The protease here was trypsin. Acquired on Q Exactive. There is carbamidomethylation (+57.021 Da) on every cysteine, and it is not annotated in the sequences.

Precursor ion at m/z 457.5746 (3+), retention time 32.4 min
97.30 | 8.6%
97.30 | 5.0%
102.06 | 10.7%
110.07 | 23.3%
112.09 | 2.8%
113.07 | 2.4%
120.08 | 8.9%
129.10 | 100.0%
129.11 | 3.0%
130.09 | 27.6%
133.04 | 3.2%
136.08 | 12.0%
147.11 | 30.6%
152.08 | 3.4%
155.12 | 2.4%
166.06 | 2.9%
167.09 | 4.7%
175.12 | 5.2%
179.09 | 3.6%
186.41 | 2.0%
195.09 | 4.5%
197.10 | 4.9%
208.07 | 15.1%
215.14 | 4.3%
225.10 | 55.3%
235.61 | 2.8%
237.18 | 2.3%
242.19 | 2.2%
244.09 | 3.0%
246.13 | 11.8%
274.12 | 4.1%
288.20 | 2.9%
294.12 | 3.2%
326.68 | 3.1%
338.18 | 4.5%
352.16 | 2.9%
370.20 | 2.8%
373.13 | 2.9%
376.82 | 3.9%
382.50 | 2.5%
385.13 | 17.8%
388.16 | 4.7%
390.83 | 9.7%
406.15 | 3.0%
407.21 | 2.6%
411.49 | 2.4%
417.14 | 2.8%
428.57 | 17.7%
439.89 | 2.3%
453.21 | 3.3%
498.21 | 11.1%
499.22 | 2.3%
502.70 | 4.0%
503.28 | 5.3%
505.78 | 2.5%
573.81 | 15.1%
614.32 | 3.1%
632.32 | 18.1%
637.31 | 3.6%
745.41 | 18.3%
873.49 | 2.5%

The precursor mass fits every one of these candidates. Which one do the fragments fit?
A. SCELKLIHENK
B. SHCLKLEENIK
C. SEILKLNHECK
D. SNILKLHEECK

(B)
Count the b and y ions that match: 1 for A, 9 for B, 1 for C and 1 for D.

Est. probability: 99%
Peak assignments:
immonium E: 102.06
immonium H: 110.07
y_1-H2O: 129.10
y_1-NH3: 130.09
immonium C(cam): 133.04
y_1: 147.11
a_2: 197.10
b_2: 225.10
y_2-H2O: 242.19
int(EN): 244.09
int(CL-CO): 246.13
int(CL): 274.12
b_6++: 370.20
int(EEN): 373.13
b_3: 385.13
y_10+++: 428.57
b_4: 498.21
y_4: 503.28
y_9++: 573.81
y_5-H2O: 614.32
y_5: 632.32
y_6: 745.41